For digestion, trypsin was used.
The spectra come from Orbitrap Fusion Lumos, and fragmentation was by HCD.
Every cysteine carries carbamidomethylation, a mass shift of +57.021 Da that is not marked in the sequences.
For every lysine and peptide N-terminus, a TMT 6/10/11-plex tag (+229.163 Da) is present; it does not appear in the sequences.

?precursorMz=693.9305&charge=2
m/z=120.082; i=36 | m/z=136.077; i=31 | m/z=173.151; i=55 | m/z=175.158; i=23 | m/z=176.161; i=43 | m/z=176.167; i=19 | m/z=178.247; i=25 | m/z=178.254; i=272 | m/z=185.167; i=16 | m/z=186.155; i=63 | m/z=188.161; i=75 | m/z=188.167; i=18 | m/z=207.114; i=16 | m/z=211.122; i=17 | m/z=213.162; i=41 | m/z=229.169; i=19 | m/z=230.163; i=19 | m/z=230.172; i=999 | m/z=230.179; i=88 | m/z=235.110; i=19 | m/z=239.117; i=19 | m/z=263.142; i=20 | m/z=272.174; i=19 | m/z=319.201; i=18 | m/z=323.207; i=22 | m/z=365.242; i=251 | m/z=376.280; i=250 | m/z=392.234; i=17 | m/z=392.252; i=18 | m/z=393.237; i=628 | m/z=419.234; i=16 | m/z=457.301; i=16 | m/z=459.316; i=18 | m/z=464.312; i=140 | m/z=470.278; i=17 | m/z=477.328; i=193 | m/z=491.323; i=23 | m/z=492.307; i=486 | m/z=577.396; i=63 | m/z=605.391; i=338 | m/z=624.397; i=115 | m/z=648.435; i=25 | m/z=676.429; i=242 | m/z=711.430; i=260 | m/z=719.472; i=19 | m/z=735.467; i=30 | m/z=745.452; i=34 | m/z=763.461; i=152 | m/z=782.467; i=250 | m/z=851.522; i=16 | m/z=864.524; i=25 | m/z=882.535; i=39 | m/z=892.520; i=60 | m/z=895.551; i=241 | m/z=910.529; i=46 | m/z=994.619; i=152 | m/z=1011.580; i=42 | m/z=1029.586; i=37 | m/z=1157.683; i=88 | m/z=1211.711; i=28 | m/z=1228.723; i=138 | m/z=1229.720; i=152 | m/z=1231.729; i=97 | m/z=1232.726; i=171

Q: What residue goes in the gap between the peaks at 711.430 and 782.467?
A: A difference of 71.037 is observed; it matches alanine (A), residue mass 71.037.

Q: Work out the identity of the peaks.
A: y_1 +K (376.280), y_2 +T (477.328), y_3 +F (624.397), y_4 +S (711.430), y_5 +A (782.467), y_6 +L (895.551), y_7 +V (994.619), b_1 +Y (393.237), b_2 +V (492.307), b_3 +L (605.391), b_4 +A (676.429), b_5 +S (763.461), b_6 +F (910.529), b_7 +T (1011.580), y_2-H2O (459.316), b_5-H2O (745.452), b_6-H2O (892.520), a_1 (365.242), a_2 (464.312), a_3 (577.396), a_4 (648.435), a_5 (735.467), a_6 (882.535), internal-VL-CO (185.167), internal-SF-CO (207.114), internal-VL (213.162), internal-SF (235.110), internal-LASF (419.234), imm F (120.082), imm Y (136.077), intact tag (230.172)

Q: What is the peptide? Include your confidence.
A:
#1 YVLASFTK (confident, 99%)